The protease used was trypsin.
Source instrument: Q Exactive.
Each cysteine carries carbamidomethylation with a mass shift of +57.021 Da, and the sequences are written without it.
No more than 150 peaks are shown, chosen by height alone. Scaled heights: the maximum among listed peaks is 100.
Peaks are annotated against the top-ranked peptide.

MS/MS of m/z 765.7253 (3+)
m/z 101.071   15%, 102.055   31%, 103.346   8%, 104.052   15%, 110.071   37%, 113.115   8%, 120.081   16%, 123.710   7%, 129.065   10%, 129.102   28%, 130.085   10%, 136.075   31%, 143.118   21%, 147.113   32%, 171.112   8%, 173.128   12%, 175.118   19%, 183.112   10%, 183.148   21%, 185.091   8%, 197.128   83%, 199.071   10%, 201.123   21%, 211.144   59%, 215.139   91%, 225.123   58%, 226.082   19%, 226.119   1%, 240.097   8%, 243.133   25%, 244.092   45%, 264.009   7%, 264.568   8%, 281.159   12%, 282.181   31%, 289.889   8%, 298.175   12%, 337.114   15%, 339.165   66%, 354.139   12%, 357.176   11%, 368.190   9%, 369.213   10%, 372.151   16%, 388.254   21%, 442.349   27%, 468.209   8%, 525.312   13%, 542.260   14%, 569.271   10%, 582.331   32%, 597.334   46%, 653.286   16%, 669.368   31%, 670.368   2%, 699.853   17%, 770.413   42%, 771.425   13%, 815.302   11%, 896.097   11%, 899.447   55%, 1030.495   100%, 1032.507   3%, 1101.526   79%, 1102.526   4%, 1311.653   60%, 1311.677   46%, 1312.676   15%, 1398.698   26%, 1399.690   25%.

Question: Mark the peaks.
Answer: 147.113 = y1 +K | 388.254 = y4 +GAL | 525.312 = y5 +H | 582.331 = y6 +G | 669.368 = y7 +S | 770.413 = y8 +T | 899.447 = y9 +E | 1030.495 = y10 +M | 1101.526 = y11 +A | 1311.677 = y13 +PL | 1398.698 = y14 +S | 699.853 = y14^2 | 243.133 = b2 +EL | 357.176 = b3 +N | 129.102 = y1-H2O | 130.085 = y1-NH3 | 542.260 = y11-H2O^2 | 225.123 = b2-H2O | 339.165 = b3-H2O | 468.209 = b4-H2O | 653.286 = b6-H2O | 102.055 = a1 | 215.139 = a2 | 129.065 = internal GA | 143.118 = internal GI-CO | 171.112 = internal GI | 173.128 = internal IS-CO | 183.112 = internal IS-H2O | 183.148 = internal PL-CO | 185.091 = internal SP | 201.123 = internal IS | 211.144 = internal PL | 226.082 = internal NE-H2O | 244.092 = internal NE | 282.181 = internal PLA | 298.175 = internal ISP | 354.139 = internal NEQ-H2O | 369.213 = internal SPLA | 372.151 = internal NEQ | 101.071 = Imm-Q | 104.052 = Imm-M | 110.071 = Imm-H | 670.368 = y7 iso1 | 1102.526 = y11 iso1 | 1312.676 = y13 iso1 | 1399.690 = y14 iso1

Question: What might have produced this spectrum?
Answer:
- ELNEQGIISPLAMETSGHGALK, probability 0.99